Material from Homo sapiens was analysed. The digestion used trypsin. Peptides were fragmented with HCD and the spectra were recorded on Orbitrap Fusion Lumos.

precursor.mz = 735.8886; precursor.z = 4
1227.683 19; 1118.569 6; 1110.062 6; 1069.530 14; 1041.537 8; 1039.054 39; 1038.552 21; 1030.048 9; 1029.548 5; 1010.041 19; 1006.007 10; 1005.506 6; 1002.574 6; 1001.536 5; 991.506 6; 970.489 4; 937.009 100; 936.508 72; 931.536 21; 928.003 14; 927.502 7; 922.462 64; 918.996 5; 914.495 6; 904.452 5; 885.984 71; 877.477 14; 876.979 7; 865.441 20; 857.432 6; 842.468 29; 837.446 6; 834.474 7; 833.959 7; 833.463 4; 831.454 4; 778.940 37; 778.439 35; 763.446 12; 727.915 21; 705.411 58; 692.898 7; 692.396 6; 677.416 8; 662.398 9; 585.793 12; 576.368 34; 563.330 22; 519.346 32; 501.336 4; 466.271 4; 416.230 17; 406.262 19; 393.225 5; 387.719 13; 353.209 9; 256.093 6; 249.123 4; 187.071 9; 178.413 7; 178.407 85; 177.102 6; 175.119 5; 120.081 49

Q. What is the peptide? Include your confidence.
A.
#1 [TMTpro]-TLGEC[Carbamidomethyl]GFTSQTARPQAPATVGLAFR (almost certain, 99%)

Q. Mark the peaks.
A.
120.08: Imm-F
175.12: y1
187.07: int(GE)
249.12: int(FT)
393.23: y3
406.26: b1
466.27: y9^2
501.34: b2-18
519.35: b2
563.33: y5
576.37: b3
662.40: y6
677.42: a4
692.40: y13^2
692.90: y13^2+i
705.41: b4
727.92: y14^2
763.45: y7
778.44: y15^2
778.94: y15^2+i
833.46: y16-18^2
833.96: y16-17^2
837.45: a5
842.47: y16^2
857.43: b13^2
865.44: b5
876.98: y17-18^2
877.48: y17-17^2
885.98: y17^2
904.45: b6-18
922.46: b6
927.50: y18-18^2
928.00: y18-17^2
931.54: y9
936.51: y18^2
937.01: y18^2+i
1001.54: y19-17^2
1002.57: y10
1005.51: b16^2
1006.01: b16^2+i
1010.04: y19^2
1029.55: y20-18^2
1030.05: y20-17^2
1038.55: y20^2
1039.05: y20^2+i
1041.54: a7
1069.53: b7
1110.06: y21-17^2
1118.57: y21^2
1227.68: y12